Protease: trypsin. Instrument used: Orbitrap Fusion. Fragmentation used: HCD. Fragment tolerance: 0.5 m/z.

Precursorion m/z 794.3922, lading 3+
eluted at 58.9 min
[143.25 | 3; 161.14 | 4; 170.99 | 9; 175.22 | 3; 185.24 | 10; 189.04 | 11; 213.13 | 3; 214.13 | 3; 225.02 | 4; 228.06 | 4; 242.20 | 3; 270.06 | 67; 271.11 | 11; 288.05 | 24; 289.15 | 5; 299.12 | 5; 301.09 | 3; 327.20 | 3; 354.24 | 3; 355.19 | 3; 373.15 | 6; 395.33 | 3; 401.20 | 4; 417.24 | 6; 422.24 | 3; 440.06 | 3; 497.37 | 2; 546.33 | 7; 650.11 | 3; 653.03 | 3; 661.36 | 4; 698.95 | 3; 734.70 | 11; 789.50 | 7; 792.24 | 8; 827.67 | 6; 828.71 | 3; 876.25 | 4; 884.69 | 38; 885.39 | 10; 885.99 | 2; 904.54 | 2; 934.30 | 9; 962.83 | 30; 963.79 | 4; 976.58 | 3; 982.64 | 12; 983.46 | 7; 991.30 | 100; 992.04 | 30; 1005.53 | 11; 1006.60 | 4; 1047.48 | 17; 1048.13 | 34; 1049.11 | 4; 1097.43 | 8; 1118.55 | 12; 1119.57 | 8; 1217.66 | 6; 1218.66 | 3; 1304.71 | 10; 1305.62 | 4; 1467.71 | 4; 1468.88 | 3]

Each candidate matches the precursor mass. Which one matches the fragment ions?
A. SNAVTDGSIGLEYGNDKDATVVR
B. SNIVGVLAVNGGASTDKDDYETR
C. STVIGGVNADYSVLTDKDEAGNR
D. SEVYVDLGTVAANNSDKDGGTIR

The answer is C. Ion types: b and y; matched: 3 for A, 2 for B, 26 for C and 3 for D.

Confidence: confident
Annotation: 991.30: y19^2, 270.06: b3-H2O, 884.69: y16^2, 962.83: y18^2, 288.05: b3, 1047.48: y20^2 or b21^2, 1118.55: y10, 189.04: b2, 734.70: y13^2, 1005.53: y9, 1304.71: y12, 170.99: b2-H2O, 934.30: y17^2, 792.24: y14^2, 1119.57: y10 13C, 1097.43: y21^2, 789.50: y7, 546.33: y5, 417.24: y4, 1217.66: y11, 827.67: y15^2, 161.14: a2, 1305.62: y12 13C, 1006.60: y9 13C, 401.20: b4, 1467.71: y13, 661.36: y6, 175.22: y1, 1218.66: y11 13C, 1468.88: y13 13C, 395.33: y7^2, 653.03: y12^2, 904.54: y8, 497.37: b6-H2O